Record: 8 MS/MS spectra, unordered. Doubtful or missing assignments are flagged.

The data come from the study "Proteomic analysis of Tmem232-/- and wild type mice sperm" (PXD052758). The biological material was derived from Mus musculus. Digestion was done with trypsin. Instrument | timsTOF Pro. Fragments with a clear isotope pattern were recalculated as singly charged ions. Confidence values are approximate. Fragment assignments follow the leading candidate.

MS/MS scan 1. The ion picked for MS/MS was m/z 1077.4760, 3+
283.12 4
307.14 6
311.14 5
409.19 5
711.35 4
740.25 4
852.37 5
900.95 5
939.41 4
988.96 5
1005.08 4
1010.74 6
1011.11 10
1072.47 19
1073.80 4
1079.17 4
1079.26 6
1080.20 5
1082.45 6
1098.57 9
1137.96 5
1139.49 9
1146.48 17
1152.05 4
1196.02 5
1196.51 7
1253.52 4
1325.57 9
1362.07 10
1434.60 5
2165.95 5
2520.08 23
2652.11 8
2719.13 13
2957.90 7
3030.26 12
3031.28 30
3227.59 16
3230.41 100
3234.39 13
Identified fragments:
* 307.14 = y2
* 852.37 = y13++
* 1082.45 = y17++
* 1137.96 = y18-NH3++
* 1146.48 = y18++
* 1196.02 = y19++
* 2520.08 = y20
* 3030.26 = y24
* 3031.28 = y24 iso1
Interpretation: TVYFAEEVQC(cam)EGNSFHKSC(cam)FLC(cam)MVC(cam)K
Reliability: 90%

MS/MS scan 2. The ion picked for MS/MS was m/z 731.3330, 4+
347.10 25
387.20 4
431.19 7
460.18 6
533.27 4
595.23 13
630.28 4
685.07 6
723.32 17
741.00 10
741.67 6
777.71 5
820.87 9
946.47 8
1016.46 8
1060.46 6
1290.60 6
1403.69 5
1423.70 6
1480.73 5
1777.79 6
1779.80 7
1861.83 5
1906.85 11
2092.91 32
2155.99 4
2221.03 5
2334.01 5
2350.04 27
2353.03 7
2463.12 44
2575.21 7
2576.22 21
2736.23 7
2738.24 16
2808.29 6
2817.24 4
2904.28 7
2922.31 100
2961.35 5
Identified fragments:
* 347.10 = b3
* 387.20 = internal C(cam)II
* 460.18 = b4
* 595.23 = y4
* 723.32 = y5
* 741.00 = y18+++
* 820.87 = y13++
* 1016.46 = b9
* 1060.46 = y8
* 1423.70 = y11
* 1480.73 = y12
* 1777.79 = y14
* 1906.85 = y15
* 2092.91 = y17
* 2221.03 = y18
* 2350.04 = y19
* 2463.12 = y20
* 2576.22 = y21
* 2736.23 = y22
* 2922.31 = precursor
Interpretation: DAC(cam)IIEKGEEHC(cam)GHLIEAHKEC(cam)MR
Reliability: 99%

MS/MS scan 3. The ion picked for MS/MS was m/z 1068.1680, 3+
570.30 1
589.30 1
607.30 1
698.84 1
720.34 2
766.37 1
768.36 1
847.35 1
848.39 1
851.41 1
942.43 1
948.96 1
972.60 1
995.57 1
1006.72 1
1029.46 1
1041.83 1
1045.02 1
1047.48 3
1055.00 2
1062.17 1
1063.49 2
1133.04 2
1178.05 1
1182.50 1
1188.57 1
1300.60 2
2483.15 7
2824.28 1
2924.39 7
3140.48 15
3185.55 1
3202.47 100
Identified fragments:
* 720.34 = b6
* 942.43 = y24+++
* 1062.17 = precursor-H2O+++
* 1178.05 = b20++
* 2483.15 = y21
* 2924.39 = y25
* 3202.47 = precursor
Interpretation: MFVDLNPDSDKIIYSHFTC(cam)ATDTENIR
Reliability: 60%

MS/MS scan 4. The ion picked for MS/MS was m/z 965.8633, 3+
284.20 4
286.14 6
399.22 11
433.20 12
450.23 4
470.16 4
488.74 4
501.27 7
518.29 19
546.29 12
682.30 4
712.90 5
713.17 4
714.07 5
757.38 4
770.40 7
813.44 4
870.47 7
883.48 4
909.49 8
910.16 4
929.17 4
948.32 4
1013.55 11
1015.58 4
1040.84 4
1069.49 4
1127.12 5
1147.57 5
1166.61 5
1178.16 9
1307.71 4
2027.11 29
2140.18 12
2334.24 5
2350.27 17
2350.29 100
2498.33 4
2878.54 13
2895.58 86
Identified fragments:
* 284.20 = b3
* 286.14 = internal GLD
* 399.22 = b4
* 518.29 = a5
* 546.29 = b5
* 712.90 = y13++
* 757.38 = b7
* 770.40 = y14++
* 870.47 = b8
* 1013.55 = y18++
* 1015.58 = y9
* 1127.12 = y20++
* 2350.29 = y21
Interpretation: LGLDFPNLPYLIDGSHKITQSNAILR
Reliability: 90%

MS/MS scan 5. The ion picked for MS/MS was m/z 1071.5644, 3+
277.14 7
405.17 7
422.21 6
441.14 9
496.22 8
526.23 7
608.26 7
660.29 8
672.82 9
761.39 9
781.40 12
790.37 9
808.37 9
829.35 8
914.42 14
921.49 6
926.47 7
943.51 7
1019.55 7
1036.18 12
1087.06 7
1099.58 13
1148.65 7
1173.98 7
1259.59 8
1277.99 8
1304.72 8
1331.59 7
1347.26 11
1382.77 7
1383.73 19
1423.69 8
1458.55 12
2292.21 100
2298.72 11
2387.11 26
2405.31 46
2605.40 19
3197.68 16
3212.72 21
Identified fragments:
* 608.26 = b7
* 790.37 = b9-H2O
* 808.37 = b9
* 921.49 = b10
* 1383.73 = y13-H2O
* 2292.21 = y22
* 2405.31 = y23
* 2605.40 = y25
Interpretation: AASGYASSLLPSAGPRPEVEALDASLEELLAK
Reliability: 60%

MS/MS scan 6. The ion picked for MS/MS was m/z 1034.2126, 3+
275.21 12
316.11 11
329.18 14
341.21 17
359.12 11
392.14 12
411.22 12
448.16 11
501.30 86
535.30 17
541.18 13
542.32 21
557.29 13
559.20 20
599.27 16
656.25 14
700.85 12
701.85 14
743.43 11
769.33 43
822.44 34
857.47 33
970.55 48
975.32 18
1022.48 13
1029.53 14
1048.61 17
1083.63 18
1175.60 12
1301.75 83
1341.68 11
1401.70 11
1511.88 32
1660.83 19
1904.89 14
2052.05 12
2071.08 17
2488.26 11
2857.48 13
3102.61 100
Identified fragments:
* 275.21 = y2
* 392.14 = internal FED
* 501.30 = y4
* 542.32 = y9++
* 557.29 = b5
* 700.85 = b12++
* 743.43 = y6
* 857.47 = y7
* 970.55 = y8
* 1083.63 = y9
* 1660.83 = b14
* 1904.89 = b16
Interpretation: DILNTVADRC(cam)EILFEDLLLNEIPEKK
Reliability: 90%

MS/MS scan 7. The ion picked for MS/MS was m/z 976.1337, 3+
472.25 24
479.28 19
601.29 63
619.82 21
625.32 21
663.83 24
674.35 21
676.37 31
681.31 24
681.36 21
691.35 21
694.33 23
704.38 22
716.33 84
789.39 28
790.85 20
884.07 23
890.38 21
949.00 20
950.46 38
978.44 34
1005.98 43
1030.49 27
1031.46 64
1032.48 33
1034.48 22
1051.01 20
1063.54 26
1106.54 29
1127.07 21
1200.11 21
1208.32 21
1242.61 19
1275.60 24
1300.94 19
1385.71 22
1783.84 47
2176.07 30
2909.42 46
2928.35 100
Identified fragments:
* 472.25 = y4
* 601.29 = y5
* 625.32 = b11-NH3++
* 681.36 = b12-H2O++
* 694.33 = y12++
* 716.33 = y6
* 1005.98 = b17++
* 1031.46 = y9
Interpretation: YPNKYESVIATLC(cam)ENLDSLDEPEAR
Reliability: 90%

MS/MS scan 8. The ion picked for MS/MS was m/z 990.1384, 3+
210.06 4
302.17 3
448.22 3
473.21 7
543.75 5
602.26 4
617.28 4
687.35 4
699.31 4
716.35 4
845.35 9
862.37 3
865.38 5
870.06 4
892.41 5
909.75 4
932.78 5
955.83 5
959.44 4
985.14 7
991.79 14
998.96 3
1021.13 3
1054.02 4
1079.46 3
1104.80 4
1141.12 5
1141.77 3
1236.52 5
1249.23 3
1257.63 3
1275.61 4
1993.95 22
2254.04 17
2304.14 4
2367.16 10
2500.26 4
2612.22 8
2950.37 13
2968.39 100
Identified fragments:
* 602.26 = b5
* 845.35 = b7-NH3
* 862.37 = b7
* 1054.02 = y19++
* 1993.95 = y18
* 2254.04 = y20
* 2367.16 = y21
* 2612.22 = y23
* 2968.39 = precursor
Interpretation: LENNMLM(ox)LPSVRPEDAGTYVC(cam)TATNR
Reliability: 60%